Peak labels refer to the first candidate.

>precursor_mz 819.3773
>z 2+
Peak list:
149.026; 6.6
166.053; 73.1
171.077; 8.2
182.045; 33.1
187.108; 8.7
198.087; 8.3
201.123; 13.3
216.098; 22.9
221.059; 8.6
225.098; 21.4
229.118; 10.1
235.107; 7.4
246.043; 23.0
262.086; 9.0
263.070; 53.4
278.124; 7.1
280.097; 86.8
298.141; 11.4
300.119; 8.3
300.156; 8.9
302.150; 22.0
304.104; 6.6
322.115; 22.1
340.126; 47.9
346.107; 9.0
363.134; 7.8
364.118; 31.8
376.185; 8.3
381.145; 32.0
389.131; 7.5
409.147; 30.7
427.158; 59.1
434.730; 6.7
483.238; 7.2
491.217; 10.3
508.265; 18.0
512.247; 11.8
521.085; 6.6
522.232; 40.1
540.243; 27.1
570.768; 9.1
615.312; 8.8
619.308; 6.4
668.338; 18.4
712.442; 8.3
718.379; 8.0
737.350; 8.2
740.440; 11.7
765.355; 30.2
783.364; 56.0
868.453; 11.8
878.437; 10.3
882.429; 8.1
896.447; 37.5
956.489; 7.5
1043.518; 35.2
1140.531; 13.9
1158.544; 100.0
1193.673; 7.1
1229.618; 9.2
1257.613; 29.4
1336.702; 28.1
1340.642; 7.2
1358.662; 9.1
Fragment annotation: 166.053 [y1+]; 280.097 [y2+]; 381.145 [y3+]; 340.126 [b3+]; 427.158 [b4+]; 540.243 [b5+]; 668.338 [b6+]; 783.364 [b7+]; 896.447 [b8+]; 1043.518 [b9+]; 1158.544 [b10+]; 1257.613 [b11+]; 1358.662 [b12+]; 216.098 [y2-CH4SO+]; 262.086 [y2-H2O+]; 263.070 [y2-NH3+]; 363.134 [y3-H2O+]; 364.118 [y3-NH3+]; 322.115 [b3-H2O+]; 409.147 [b4-H2O+]; 522.232 [b5-H2O+]; 765.355 [b7-H2O+]; 878.437 [b8-H2O+]; 1140.531 [b10-H2O+]; 570.768 [b10-H2O++]; 1340.642 [b12-H2O+]; 512.247 [a5+]; 868.453 [a8+]; 1229.618 [a11+]; 201.123 [internal SL]; 225.098 [internal SH]; 229.118 [internal DI]; 376.185 [internal DIF]; 491.217 [internal DIFD]
Peptide call: DSHSLKDIFDVTNM[+15.9949]
ID confidence: 0.99
Modified residues: oxidation on M14 | Molecular formula: C69H108N18O26S | Share of listed intensity explained: 75% | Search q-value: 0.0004 | Protein match: ATP-dependent RNA helicase (B0511.6, O61815) | Location: 480-493 | Neutral mass: 1636.740 Da | Residues whose order the peaks leave open: D1-H3

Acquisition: Organism: Caenorhabditis elegans. The study asks whether the disordered C-terminal domain of the synaptonemal complex protein SYP-4 carries phosphorylation sites that regulate meiotic crossovers in C. elegans. HA-tagged SYP-4 was immunoprecipitated from meiotic nuclei of synchronised young adults (three biological replicates; two trypsin-digested, one chymotrypsin-digested) and analysed for phosphosites. There are no treatment or genotype comparisons. Sample conditions: strain: syp-4::ha(ie29); gfp::cosa-1(meIs8); genotype: HA-tagged SYP-4, GFP-tagged COSA-1; material: meiotic nuclei from germline; time: young adult (48 hours after L1); medium: peptone-enriched nematode growth medium with E. coli OP50; treatment: bait: anti-HA antibody (SYP-4::HA); extract: anti-HA immunoprecipitation, in-gel digestion. The protease here was chymotrypsin.